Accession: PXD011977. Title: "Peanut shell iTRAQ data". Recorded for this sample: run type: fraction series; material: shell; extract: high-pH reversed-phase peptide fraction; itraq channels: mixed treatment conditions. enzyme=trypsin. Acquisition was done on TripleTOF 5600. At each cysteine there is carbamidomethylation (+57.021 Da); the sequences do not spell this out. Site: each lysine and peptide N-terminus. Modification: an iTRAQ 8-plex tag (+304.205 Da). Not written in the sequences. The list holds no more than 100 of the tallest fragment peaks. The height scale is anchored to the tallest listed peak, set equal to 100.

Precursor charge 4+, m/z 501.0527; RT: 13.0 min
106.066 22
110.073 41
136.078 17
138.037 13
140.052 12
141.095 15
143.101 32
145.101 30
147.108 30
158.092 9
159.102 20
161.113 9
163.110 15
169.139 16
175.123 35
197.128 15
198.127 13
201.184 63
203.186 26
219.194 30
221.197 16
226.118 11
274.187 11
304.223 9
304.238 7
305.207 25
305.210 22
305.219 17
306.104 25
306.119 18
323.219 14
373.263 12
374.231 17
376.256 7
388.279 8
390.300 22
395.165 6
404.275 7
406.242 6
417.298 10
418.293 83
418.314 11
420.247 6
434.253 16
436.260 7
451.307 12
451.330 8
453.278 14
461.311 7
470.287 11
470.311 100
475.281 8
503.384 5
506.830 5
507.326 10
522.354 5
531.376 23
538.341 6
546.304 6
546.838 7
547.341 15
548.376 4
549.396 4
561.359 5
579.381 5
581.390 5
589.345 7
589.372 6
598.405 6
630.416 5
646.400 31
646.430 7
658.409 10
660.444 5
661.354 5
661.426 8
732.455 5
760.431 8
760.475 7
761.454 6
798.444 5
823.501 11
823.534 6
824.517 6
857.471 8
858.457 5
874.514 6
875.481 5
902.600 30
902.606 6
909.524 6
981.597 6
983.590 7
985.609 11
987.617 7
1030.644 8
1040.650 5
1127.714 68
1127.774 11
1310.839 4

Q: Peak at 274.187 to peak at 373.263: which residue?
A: gap=99.076; residue=valine (V); residue mass=99.068

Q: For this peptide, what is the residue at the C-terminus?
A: Arginine (R)

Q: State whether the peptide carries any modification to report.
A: No modifications to list.

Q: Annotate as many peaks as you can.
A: 158.092 y1-NH3; 274.187 y2; 305.210 whole tag; 373.263 y3; 390.300 a1; 418.293 b1; 453.278 y4-NH3; 470.311 y4; 503.384 a2; 507.326 y6-NH3++; 531.376 b2; 646.400 b3; 857.471 b5-NH3; 902.606 y5; 1127.714 y7

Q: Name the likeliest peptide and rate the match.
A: ILDNNPQKPVVR (0.99)

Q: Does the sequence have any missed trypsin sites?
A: Missed cleavages: none.

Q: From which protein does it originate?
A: Alpha-1,4 glucan phosphorylase (Ahy_B01g051884, A0A445AN05), residues 441 to 452; number of other genes with the same peptide: 1.